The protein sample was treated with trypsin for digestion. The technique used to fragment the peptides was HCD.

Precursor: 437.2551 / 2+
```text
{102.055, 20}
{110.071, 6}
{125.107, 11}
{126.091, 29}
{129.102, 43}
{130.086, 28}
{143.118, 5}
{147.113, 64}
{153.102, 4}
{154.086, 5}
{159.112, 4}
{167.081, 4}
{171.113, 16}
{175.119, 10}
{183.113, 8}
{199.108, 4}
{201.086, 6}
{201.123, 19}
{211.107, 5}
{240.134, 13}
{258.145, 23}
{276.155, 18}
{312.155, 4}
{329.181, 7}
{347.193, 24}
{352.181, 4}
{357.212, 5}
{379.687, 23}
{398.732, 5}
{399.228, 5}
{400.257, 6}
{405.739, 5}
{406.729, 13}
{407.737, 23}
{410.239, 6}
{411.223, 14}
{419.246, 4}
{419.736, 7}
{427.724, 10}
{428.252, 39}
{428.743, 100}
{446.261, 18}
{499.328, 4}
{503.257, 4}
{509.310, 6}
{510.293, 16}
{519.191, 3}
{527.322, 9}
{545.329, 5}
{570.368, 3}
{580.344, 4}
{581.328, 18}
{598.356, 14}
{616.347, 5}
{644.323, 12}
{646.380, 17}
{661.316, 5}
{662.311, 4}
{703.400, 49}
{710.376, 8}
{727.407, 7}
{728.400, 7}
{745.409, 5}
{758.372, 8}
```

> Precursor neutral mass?
872.496 Da [(m/z − 1.00728) × 2].

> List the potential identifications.
* [+42.0106]-KGTVVAEK 99%

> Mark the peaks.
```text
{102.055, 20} [imm(E)]
{110.071, 6} [?]
{125.107, 11} [?]
{126.091, 29} [?]
{129.102, 43} [y1-H2O]
{130.086, 28} [y1-NH3]
{143.118, 5} [a1]
{147.113, 64} [y1]
{153.102, 4} [?]
{154.086, 5} [?]
{159.112, 4} [?]
{167.081, 4} [?]
{171.113, 16} [b1]
{175.119, 10} [?]
{183.113, 8} [int(TV-H2O)]
{199.108, 4} [?]
{201.086, 6} [int(AE)]
{201.123, 19} [int(TV)]
{211.107, 5} [b2-NH3]
{240.134, 13} [?]
{258.145, 23} [y2-H2O]
{276.155, 18} [y2]
{312.155, 4} [b3-NH3]
{329.181, 7} [b3]
{347.193, 24} [y3]
{352.181, 4} [?]
{357.212, 5} [int(GTVV)]
{379.687, 23} [?]
{398.732, 5} [?]
{399.228, 5} [?]
{400.257, 6} [a4]
{405.739, 5} [?]
{406.729, 13} [?]
{407.737, 23} [?]
{410.239, 6} [b4-H2O]
{411.223, 14} [b4-NH3]
{419.246, 4} [?]
{419.736, 7} [?]
{427.724, 10} [?]
{428.252, 39} [b4]
{428.743, 100} [p-NH3^2+]
{446.261, 18} [y4]
{499.328, 4} [a5]
{503.257, 4} [?]
{509.310, 6} [b5-H2O]
{510.293, 16} [b5-NH3]
{519.191, 3} [?]
{527.322, 9} [b5]
{545.329, 5} [y5]
{570.368, 3} [?]
{580.344, 4} [b6-H2O]
{581.328, 18} [b6-NH3]
{598.356, 14} [b6]
{616.347, 5} [?]
{644.323, 12} [?]
{646.380, 17} [y6]
{661.316, 5} [?]
{662.311, 4} [?]
{703.400, 49} [y7]
{710.376, 8} [b7-NH3]
{727.407, 7} [b7]
{728.400, 7} [?]
{745.409, 5} [?]
{758.372, 8} [?]
```